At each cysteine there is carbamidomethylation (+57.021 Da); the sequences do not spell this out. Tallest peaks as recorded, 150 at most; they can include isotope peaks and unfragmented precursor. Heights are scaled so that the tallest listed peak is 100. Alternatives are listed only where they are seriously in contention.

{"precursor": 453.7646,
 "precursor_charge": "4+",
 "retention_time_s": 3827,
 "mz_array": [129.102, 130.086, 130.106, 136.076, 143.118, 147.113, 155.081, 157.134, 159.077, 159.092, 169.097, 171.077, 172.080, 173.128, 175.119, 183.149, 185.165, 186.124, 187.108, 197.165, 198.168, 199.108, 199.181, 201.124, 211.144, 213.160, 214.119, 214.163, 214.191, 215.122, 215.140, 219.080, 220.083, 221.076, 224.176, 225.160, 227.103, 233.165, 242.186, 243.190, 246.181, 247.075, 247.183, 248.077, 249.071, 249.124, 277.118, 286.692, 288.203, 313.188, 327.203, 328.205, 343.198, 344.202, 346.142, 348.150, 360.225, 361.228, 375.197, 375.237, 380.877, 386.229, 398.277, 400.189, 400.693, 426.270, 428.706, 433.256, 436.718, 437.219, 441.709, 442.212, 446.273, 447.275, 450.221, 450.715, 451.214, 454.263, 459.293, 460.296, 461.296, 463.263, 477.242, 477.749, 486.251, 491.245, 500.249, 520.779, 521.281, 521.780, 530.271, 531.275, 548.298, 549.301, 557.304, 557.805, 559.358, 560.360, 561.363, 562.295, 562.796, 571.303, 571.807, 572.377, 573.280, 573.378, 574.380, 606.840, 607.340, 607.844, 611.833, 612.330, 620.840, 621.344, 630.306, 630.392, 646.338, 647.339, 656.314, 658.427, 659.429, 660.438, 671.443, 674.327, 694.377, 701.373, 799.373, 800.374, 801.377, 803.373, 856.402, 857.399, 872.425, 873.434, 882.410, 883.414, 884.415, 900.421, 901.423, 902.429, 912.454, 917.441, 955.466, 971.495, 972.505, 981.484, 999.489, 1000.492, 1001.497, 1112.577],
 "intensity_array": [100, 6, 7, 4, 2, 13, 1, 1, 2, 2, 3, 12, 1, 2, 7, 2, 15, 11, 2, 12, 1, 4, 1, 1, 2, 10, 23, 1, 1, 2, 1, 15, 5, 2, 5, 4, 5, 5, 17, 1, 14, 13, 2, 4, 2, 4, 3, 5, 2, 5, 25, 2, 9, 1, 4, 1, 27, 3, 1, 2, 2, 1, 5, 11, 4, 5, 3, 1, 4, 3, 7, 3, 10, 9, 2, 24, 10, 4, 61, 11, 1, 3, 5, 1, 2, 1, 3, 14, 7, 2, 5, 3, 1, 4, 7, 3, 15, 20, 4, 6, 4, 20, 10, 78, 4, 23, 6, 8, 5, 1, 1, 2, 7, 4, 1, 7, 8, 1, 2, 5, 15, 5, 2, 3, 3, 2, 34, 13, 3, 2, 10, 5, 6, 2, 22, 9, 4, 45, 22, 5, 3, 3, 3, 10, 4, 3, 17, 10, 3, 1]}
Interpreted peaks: 147.11 is y1+, 246.18 is y2+, 360.23 is y3+, 459.29 is y4+, 572.38 is y5+, 286.69 is y5++, 671.44 is y6+, 242.19 is b2+, 386.23 is b6++, 463.26 is b8++, 520.78 is b9++, 571.30 is b10++, 620.84 is b11++, 129.10 is y1-H2O+, 130.09 is y1-NH3+, 343.20 is y3-NH3+, 224.18 is b2-H2O+, 225.16 is b2-NH3+, 562.30 is b10-H2O++, 611.83 is b11-H2O++, 612.33 is b11-NH3++, 214.19 is a2+, 313.19 is int VNV, 327.20 is int IVN, 426.27 is int VIVN, 530.27 is int PEFR, 130.11 is y1-H2O+ isotope, 243.19 is b2+ isotope, 247.18 is y2+ isotope, 328.21 is int IVN isotope, 344.20 is y3-NH3+ isotope, 361.23 is y3+ isotope, 460.30 is y4+ isotope, 461.30 is y4+ 2nd isotope, 521.28 is b9++ isotope, 521.78 is b9++ 2nd isotope, 531.28 is int PEFR isotope, 562.80 is b10-H2O++ isotope, 571.81 is b10++ isotope, 573.38 is y5+ isotope, 574.38 is y5+ 2nd isotope, 621.34 is b11++ isotope
Best match: KIPEFRPGDTVIVNVK [99%]
Mods: none | Formula: C83H138N22O23 | Theoretical neutral mass: 1811.0305 Da | Explained intensity: 44% | Bond coverage: 10 of 15 | Protein match: Large ribosomal subunit protein bL19 (rplS, A0A3G8M4M1) | Position in protein: 20-35 | Precursor neutral mass: 1811.029 Da

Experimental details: The sample comes from Methylocystis hydrogenophila. Experimental condition: strain: SC2; material: cells. The protease here was trypsin. The measurements were made on Q Exactive.